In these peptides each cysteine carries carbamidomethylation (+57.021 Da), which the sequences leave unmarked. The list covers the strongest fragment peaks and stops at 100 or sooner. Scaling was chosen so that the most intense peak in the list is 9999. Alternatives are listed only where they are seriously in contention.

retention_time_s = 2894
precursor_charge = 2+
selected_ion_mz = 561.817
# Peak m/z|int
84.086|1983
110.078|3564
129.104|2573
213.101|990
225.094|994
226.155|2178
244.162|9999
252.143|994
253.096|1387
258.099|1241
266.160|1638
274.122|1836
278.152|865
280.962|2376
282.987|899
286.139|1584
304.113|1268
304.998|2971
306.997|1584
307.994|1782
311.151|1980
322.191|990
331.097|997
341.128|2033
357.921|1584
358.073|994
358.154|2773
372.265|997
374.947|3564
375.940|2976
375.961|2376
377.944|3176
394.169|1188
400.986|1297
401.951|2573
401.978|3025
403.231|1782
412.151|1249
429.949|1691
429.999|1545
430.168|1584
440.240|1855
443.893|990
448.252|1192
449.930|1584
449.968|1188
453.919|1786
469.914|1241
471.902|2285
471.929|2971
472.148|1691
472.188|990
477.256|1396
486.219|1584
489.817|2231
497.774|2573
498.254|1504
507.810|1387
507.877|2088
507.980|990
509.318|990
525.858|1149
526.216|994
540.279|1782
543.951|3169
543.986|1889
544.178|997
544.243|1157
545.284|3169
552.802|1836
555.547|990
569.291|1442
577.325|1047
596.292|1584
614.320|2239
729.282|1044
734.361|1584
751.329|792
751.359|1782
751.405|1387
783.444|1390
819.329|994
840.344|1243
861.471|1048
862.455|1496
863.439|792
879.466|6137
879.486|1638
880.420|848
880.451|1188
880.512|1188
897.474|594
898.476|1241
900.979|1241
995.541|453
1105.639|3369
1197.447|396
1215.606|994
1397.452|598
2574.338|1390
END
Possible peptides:
#1 KPNHHHKPK - very strong, 99%
Modified residues: none
Molecular formula: C50H79N19O11
Theoretical neutral mass: 1121.6206 Da
Matched intensity: 24%
Bonds covered: 7 of 8
Source protein: Ribonuclease J (rnj, A0AAW9KSG6)
Position in protein: 69-77
Organism: Helicobacter pylori
Annotated peaks:
y2 +PK	244.162
y3 +K	372.265
y4 +H	509.318
y6 +HH	783.444
y7 +N	897.474
y8^2 +P	497.774
b2 +KP	226.155
b4 +NH	477.256
b5 +H	614.320
b7 +HK	879.466
b7^2	440.240
y7-NH3	880.451
b3-H2O	322.191
b6-NH3	734.361
b7-H2O	861.471
b7-NH3	862.455
prec-H2O^2	552.802
internal PNHH	486.219
internal HHHK	540.279

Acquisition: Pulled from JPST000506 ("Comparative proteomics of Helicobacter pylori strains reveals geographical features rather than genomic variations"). Experimental condition: organism: Helicobacter pylori. Digest: trypsin.